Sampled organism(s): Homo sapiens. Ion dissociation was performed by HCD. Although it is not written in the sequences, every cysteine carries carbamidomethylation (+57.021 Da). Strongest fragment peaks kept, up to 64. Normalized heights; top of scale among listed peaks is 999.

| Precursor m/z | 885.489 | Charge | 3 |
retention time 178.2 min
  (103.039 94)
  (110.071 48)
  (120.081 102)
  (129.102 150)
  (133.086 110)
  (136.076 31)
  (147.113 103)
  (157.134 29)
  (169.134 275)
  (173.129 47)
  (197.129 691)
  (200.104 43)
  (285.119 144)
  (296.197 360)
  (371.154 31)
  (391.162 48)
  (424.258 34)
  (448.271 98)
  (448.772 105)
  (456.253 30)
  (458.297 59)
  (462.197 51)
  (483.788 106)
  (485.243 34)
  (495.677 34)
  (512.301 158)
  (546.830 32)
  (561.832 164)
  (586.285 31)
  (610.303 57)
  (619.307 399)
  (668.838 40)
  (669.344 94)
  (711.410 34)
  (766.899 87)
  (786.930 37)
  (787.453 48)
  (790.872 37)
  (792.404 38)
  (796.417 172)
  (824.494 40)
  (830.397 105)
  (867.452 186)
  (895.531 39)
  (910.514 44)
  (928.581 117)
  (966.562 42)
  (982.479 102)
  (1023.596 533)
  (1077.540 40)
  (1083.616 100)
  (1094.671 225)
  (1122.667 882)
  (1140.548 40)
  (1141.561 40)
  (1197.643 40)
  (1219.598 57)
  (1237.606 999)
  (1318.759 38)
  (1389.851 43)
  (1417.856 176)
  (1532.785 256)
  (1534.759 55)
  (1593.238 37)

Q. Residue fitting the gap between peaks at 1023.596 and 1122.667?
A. With a residue mass of 99.068, valine (V) matches the gap of 99.071.

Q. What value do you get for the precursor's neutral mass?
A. 2653.445 Da, the result of (m/z minus 1.00728) times 3.

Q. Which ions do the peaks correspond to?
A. 285.119 [y2 +HE], 485.243 [y4 +SL], 586.285 [y5 +T], 796.417 [y7 +PI], 867.452 [y8 +A], 982.479 [y9 +D], 1140.548 [y11 +GT], 1237.606 [y12 +P], 619.307 [y12^2+], 668.838 [y13^2+ +V], 1532.785 [y15 +PV], 766.899 [y15^2+], 456.253 [b4], 711.410 [b7 +AIA], 824.494 [b8 +I], 895.531 [b9 +A], 448.271 [b9^2+], 966.562 [b10 +A], 483.788 [b10^2+], 1023.596 [b11 +G], 512.301 [b11^2+], 1122.667 [b12 +V], 561.832 [b12^2+], 1318.759 [b14 +PV], 1417.856 [b15 +V], 1219.598 [y12-H2O], 610.303 [y12-H2O^2+], 1094.671 [a12], 1389.851 [a15], 169.134 [int VP-CO], 197.129 [int VP], 200.104 [int AAG], 296.197 [int VPV], 371.154 [int PGTD], 110.071 [imm H], 448.772 [b9^2+ iso1], 1141.561 [y11 iso1]

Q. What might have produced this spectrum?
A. {"VEARAIAIAAGVPVVPGTDAPITSLHE": 0.99}